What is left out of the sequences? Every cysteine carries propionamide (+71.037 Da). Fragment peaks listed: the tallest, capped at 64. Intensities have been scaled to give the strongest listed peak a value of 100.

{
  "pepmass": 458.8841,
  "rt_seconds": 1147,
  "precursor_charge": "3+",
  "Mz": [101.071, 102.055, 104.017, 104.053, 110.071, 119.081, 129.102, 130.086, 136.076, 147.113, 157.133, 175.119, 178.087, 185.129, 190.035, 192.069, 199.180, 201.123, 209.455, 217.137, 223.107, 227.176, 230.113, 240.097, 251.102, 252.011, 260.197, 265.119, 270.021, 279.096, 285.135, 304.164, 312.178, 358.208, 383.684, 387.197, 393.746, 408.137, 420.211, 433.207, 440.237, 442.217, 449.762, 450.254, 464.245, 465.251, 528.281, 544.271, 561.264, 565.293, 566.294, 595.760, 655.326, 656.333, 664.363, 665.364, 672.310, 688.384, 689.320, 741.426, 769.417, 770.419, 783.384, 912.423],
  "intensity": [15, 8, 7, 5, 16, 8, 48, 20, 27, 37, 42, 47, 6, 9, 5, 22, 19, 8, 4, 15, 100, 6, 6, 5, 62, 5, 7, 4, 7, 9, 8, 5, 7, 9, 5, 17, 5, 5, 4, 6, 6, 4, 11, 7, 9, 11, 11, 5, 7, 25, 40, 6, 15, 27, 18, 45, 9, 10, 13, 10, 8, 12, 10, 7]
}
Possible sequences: {"ALDYEQSQQHR": "99%"}
Formula: C57H87N19O21
Calculated monoisotopic mass: 1373.6324 Da
Precursor mass error: -1.4 ppm
Matched intensity: 23%
Backbone bonds with an ion: 7 of 10
Species: Mus musculus
Order not shown by the fragments: A1-L2, D3-Y4, S7-Q8
Annotated peaks:
175.12  y1
157.13  a2
136.08  immonium Y
110.07  immonium H
655.33  y5
101.07  immonium Q
783.38  y6
185.13  b2
102.06  immonium E
912.42  y7
312.18  y2
440.24  y3
595.76  y9 2+
383.68  y6-NH3 2+
408.14  internal DYE

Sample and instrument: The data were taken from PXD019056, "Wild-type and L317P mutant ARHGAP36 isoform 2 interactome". Material from Mus musculus was analysed. Sample details: strain: NIH-3T3; material: fibroblast cells; treatment: retroviral transduction of ARHGAP36-LAP; time: 24 hours after transduction; medium: DMEM with 10% calf serum; extract: LAP tandem affinity purification (anti-GFP and S-protein beads), on-bead digest. Enzyme: trypsin.